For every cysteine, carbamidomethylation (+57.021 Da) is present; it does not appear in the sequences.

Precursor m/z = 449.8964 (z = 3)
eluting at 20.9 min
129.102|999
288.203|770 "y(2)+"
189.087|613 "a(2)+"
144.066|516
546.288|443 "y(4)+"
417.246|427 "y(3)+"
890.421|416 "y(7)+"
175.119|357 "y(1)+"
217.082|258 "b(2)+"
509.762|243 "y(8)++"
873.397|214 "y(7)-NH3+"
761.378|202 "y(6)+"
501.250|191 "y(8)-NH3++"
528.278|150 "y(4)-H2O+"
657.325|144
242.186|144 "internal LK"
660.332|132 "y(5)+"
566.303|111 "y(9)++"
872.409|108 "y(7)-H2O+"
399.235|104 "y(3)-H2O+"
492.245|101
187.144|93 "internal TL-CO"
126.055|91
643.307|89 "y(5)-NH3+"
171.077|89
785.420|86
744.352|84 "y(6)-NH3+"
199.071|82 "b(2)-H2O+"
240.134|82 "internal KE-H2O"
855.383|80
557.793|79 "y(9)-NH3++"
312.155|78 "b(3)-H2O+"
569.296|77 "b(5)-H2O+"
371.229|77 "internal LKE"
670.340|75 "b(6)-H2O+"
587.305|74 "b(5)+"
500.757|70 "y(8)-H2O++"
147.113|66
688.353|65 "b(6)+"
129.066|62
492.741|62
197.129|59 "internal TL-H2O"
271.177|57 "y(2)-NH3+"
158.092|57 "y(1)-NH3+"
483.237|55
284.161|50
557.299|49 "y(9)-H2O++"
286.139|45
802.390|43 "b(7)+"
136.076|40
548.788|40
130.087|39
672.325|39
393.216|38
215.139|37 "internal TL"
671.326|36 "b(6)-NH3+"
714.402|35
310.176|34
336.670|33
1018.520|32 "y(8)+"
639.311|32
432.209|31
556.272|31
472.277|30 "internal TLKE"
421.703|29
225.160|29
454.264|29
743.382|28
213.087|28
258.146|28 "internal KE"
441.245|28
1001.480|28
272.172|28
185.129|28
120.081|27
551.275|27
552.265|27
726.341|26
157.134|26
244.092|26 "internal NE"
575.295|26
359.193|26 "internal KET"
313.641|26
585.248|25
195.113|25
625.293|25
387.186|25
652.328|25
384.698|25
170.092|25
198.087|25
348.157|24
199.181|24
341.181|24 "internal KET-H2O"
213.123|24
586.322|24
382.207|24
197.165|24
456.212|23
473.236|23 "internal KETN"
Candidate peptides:
#1 DTLKETNEELR: 0.99
Mods: none | Backbone bonds with an ion: 9 of 10 | Observed mass: 1346.667 Da

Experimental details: Fragmented using HCD. The peptides are synthetic standards.